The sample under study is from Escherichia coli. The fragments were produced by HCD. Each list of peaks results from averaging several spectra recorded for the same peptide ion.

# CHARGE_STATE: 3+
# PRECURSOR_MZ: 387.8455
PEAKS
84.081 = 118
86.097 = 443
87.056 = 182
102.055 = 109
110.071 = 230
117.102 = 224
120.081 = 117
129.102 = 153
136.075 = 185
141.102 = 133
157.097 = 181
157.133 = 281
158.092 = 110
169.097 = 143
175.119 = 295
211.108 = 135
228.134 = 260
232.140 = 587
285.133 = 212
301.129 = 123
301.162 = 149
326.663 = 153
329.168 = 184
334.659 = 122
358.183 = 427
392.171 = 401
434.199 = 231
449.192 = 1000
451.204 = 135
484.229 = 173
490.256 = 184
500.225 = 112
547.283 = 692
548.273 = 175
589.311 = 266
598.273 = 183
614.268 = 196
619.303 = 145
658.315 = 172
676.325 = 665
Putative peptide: FHAG[+15.9949]ANVGC[+57.0215]GR
Match probability: 0.99
Monoisotopic mass: 1160.5145 Da
Cleavages seen: 7 of 10
Protein match: Large ribosomal subunit protein bL27 (rpmA, P0A7L8)
Organism: Escherichia coli
Order not shown by the fragments: F1-H2, A3-A5
Explained peaks: y1 (175.119), y2 (232.140), y3 (392.171), y4 (449.192), b2 (285.133), b5 (500.225), b6 (614.268), y1-NH3 (158.092), immonium N (87.056), immonium H (110.071), immonium F (120.081)